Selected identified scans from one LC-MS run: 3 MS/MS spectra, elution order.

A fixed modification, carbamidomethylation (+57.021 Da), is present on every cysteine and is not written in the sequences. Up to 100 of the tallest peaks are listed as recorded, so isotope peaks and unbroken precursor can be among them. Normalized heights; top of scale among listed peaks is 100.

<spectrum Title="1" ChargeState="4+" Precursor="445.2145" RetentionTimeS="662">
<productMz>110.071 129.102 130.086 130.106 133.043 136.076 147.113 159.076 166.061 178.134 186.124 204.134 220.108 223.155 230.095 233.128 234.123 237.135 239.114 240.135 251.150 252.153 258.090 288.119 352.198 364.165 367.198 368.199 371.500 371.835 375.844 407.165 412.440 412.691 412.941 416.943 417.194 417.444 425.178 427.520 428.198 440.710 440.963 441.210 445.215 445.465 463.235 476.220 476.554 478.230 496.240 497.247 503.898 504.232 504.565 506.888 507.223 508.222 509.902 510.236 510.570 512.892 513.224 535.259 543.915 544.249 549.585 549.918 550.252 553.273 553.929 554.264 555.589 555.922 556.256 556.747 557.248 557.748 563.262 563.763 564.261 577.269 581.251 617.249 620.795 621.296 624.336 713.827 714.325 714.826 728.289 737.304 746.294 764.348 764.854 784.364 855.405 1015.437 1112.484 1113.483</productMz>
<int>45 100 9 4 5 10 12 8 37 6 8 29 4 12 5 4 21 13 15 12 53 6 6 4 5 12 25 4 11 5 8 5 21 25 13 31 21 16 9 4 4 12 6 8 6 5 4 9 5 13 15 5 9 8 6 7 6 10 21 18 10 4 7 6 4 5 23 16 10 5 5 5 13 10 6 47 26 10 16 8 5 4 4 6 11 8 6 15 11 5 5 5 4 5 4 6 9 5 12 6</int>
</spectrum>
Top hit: IHTGEKPCACKEYGK (confidence 0.99)
Explained intensity: 69%
Residues whose order the peaks leave open: G4-E5
Interpreted peaks: y(1) at 147.11, y(2) at 204.13, y(3) at 367.20, y(4) at 496.24, y(5) at 624.34, y(6) at 784.36, y(7) at 855.41, y(8) at 1015.44, y(8)++ at 508.22, y(9) at 1112.48, y(9)++ at 556.75, y(9)+++ at 371.50, y(10)++ at 620.80, y(12)++ at 713.83, y(12)+++ at 476.22, y(13)++ at 764.35, y(13)+++ at 509.90, y(14)+++ at 555.59, y(14)++++ at 416.94, b(2) at 251.15, b(3) at 352.20, y(1)-H2O at 129.10, y(1)-NH3 at 130.09, y(2)-H2O at 186.12, y(4)-H2O at 478.23, a(2) at 223.16, p-H2O++++ at 440.71, p++++ at 445.22, int(TG) at 159.08, int(PC-CO) at 230.10, int(HT) at 239.11, int(PC) at 258.09, int(TGE) at 288.12, int(HTGE) at 425.18, int(PCACK) at 617.25, int(PCACKE) at 746.29, immonium H at 110.07, immonium C(cam) at 133.04, immonium Y at 136.08, y(1)-H2O M+1 at 130.11, b(2) M+1 at 252.15, y(3) M+1 at 368.20, y(9)+++ M+1 at 371.84, y(14)++++ M+1 at 417.19, y(14)++++ M+2 at 417.44, p-H2O++++ M+1 at 440.96, p-H2O++++ M+2 at 441.21, p++++ M+1 at 445.47, y(12)+++ M+1 at 476.55, y(4) M+1 at 497.25, y(13)+++ M+1 at 510.24, y(13)+++ M+2 at 510.57, y(14)+++ M+1 at 555.92, y(14)+++ M+2 at 556.26, y(9)++ M+1 at 557.25, y(9)++ M+2 at 557.75, y(10)++ M+1 at 621.30, y(12)++ M+1 at 714.33, y(12)++ M+2 at 714.83, y(13)++ M+1 at 764.85, y(9) M+1 at 1113.48

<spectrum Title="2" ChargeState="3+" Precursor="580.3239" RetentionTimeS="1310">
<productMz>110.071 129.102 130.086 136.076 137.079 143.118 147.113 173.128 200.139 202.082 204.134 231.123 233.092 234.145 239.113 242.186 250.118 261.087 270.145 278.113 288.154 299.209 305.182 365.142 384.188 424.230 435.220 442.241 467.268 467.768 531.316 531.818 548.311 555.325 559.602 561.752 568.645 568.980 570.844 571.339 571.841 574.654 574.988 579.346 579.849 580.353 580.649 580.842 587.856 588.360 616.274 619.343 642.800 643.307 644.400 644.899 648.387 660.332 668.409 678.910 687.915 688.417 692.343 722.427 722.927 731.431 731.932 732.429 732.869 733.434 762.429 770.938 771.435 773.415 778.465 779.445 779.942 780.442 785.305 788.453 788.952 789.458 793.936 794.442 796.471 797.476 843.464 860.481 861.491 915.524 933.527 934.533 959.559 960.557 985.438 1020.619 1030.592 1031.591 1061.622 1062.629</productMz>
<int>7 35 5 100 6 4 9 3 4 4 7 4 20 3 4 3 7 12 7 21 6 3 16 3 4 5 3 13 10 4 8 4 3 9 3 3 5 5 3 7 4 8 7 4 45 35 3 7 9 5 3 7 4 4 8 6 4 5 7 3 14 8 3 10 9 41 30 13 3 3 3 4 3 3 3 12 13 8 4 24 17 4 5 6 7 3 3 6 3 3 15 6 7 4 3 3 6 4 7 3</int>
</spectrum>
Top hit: YNSSLIKHQIIHTGK (confidence 0.99)
Explained intensity: 68%
Residues whose order the peaks leave open: none
Interpreted peaks: y(1) at 147.11, y(2) at 204.13, y(3) at 305.18, y(4) at 442.24, y(5) at 555.33, y(6) at 668.41, y(7) at 796.47, y(8) at 933.53, y(8)++ at 467.27, y(9) at 1061.62, y(9)++ at 531.32, y(10)++ at 587.86, y(11)++ at 644.40, y(12)++ at 687.92, y(13)++ at 731.43, y(14)++ at 788.45, b(2) at 278.11, b(3) at 365.14, y(1)-H2O at 129.10, y(1)-NH3 at 130.09, y(3)-NH3 at 288.15, y(4)-H2O at 424.23, y(7)-H2O at 778.47, y(7)-NH3 at 779.45, y(8)-H2O at 915.52, y(12)-H2O++ at 678.91, y(13)-H2O++ at 722.43, y(14)-NH3++ at 779.94, b(2)-NH3 at 261.09, b(6)-H2O at 660.33, a(2) at 250.12, p-NH3+++ at 574.65, int(NS) at 202.08, int(HT) at 239.11, int(IK) at 242.19, immonium H at 110.07, immonium Y at 136.08, immonium Y M+1 at 137.08, y(8)++ M+1 at 467.77, y(9)++ M+1 at 531.82, p-NH3+++ M+1 at 574.99, y(10)++ M+1 at 588.36, y(11)++ M+1 at 644.90, y(12)++ M+1 at 688.42, y(13)-H2O++ M+1 at 722.93, y(13)++ M+1 at 731.93, y(13)++ M+2 at 732.43, y(14)-NH3++ M+1 at 780.44, y(14)++ M+1 at 788.95, y(14)++ M+2 at 789.46, y(7) M+1 at 797.48, y(8) M+1 at 934.53, y(9) M+1 at 1062.63

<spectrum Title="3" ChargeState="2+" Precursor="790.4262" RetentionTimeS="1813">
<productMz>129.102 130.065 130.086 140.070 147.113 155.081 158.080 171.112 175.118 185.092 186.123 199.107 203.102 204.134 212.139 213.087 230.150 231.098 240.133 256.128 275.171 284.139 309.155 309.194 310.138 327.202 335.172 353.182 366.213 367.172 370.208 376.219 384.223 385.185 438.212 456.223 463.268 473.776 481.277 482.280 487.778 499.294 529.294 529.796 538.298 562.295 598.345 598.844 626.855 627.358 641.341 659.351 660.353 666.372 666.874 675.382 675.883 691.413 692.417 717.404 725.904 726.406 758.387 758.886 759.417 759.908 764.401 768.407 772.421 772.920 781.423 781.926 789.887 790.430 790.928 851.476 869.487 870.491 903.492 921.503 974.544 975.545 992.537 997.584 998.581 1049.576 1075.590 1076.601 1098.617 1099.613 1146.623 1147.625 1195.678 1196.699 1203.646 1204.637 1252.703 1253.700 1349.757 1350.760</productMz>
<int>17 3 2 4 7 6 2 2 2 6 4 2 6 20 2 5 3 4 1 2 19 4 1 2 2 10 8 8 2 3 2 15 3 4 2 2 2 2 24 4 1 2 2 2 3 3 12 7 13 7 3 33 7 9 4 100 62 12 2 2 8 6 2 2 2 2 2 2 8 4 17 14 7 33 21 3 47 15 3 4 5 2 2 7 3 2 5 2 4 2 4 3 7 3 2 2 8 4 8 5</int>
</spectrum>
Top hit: ETPGPTKPLPWTAGK (confidence 0.99)
Explained intensity: 83%
Residues whose order the peaks leave open: P5-T6, P8-L9
Interpreted peaks: y(1) at 147.11, y(2) at 204.13, y(3) at 275.17, y(4) at 376.22, y(5) at 562.30, y(6) at 659.35, y(8) at 869.49, y(9) at 997.58, y(9)++ at 499.29, y(11) at 1195.68, y(11)++ at 598.35, y(12) at 1252.70, y(12)++ at 626.86, y(13) at 1349.76, y(13)++ at 675.38, y(14)++ at 725.90, b(2) at 231.10, b(9) at 921.50, y(1)-H2O at 129.10, y(1)-NH3 at 130.09, y(2)-H2O at 186.12, y(6)-H2O at 641.34, y(8)-H2O at 851.48, y(13)-H2O++ at 666.37, b(2)-H2O at 213.09, b(3)-H2O at 310.14, b(9)-H2O at 903.49, a(2) at 203.10, p-H2O++ at 781.42, p++ at 790.43, int(PG) at 155.08, int(TP-CO) at 171.11, int(TP) at 199.11, int(TK-H2O) at 212.14, int(TK) at 230.15, int(TPG) at 256.13, int(PW) at 284.14, int(PTK-H2O) at 309.19, int(PTK) at 327.20, int(TPGP) at 353.18, int(GPTK) at 384.22, int(PWT) at 385.19, int(PWTA) at 456.22, int(PGPTK) at 481.28, int(PGPTK) M+1 at 482.28, y(11)++ M+1 at 598.84, y(12)++ M+1 at 627.36, y(6) M+1 at 660.35, y(13)-H2O++ M+1 at 666.87, y(13)++ M+1 at 675.88, y(14)++ M+1 at 726.41, p-H2O++ M+1 at 781.93, p++ M+1 at 790.93, y(8) M+1 at 870.49, y(9) M+1 at 998.58, y(12) M+1 at 1253.70, y(13) M+1 at 1350.76

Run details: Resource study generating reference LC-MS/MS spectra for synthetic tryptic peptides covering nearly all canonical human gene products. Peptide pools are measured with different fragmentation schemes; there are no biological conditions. How were the ions fragmented? By HCD. Sample: chemically synthesised peptides.